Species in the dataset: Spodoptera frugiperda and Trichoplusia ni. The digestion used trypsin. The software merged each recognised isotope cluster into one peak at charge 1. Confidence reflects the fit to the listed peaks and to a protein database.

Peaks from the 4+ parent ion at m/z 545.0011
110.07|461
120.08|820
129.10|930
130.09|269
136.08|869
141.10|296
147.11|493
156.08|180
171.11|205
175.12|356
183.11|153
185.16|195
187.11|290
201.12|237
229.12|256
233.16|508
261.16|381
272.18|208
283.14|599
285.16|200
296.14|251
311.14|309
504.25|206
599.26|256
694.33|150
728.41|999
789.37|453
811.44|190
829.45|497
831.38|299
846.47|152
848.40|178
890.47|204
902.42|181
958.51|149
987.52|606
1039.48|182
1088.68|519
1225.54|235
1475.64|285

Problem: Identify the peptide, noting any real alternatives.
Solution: IDVINM[Oxidation]SYGEHAHW[Trp->Kynurenin]SNAGR
Posterior probability: 90%

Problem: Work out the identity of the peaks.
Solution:
y_1	175.12
y_5	504.25
y_6	694.33
y_7	831.38
y_8	902.42
y_9	1039.48
y_11	1225.54
y_13	1475.64
b_2	229.12
a_2	201.12
imm H	110.07
imm Y	136.08